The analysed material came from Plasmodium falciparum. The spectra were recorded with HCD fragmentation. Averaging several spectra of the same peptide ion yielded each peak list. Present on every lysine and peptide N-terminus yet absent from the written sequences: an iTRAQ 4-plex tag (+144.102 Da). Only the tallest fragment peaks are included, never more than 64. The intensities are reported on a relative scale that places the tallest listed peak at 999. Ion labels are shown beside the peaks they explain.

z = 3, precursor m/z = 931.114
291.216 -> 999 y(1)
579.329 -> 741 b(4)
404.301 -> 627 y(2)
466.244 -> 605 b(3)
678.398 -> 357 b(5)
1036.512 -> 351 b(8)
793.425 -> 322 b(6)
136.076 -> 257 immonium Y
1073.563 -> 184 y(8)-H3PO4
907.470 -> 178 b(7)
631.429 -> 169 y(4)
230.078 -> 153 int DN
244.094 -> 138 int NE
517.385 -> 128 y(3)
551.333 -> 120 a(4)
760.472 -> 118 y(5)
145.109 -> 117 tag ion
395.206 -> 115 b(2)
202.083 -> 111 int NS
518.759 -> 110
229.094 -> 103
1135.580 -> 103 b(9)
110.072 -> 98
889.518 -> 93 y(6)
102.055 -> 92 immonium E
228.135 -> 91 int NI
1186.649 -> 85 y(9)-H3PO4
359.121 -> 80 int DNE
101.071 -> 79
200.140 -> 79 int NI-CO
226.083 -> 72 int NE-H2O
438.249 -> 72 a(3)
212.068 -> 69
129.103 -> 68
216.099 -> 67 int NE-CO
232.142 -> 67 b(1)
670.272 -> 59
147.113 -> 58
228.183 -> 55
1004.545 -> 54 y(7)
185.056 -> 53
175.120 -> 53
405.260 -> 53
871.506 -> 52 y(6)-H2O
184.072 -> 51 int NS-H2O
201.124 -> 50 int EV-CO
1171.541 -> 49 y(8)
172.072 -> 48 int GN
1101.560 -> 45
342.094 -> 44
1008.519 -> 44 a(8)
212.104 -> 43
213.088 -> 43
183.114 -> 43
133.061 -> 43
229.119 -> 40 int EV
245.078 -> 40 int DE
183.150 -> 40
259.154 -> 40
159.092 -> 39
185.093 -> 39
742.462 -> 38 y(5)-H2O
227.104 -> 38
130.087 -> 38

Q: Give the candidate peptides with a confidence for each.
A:
1. SYALVDNEVGNSNIS(+79.97)DEENIIK: 99%

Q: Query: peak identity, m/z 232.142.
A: The identity of the m/z 232.142 peak is b(1): the first residue (S), charge 1+.